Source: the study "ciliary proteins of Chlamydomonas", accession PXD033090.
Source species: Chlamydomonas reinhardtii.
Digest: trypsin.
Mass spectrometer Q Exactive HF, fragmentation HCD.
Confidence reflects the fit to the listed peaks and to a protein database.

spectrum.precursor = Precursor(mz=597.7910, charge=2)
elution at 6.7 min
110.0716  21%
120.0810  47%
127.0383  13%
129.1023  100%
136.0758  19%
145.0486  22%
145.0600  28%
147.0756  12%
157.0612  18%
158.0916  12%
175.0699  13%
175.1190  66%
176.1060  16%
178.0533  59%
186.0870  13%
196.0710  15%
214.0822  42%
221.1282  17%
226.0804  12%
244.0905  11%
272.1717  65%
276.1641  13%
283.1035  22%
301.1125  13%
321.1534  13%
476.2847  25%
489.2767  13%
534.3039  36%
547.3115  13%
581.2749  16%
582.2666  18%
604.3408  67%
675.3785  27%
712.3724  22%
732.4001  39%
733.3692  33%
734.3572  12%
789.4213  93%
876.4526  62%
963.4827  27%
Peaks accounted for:
ion	m/z
y1	175.12
y2	276.16
y4	476.28
y6	604.34
y7	675.38
y8	732.40
y9	789.42
y10	876.45
y11	963.48
b2	145.06
y1-NH3	158.09
b3-H2O	214.08
b4-H2O	301.11
internal SS-CO	147.08
internal SS-H2O	157.06
internal SS	175.07
internal GGA	186.09
Top candidate: GSSSSGGAGASLTR (confidence 0.99)
Mods: none; Elemental formula: C45H79N17O21; Calculated mass: 1193.5636 Da; Error: +3.2 ppm; Explained intensity: 48%; Backbone bonds with an ion: 10 of 13; Protein: Cilia- and flagella-associated protein 43 (CHLRE_08g374700v5, A0A2K3DHL8); Protein positions: 2574-2587; Order taken from the database: G1-S2, G9-A10, S11-L12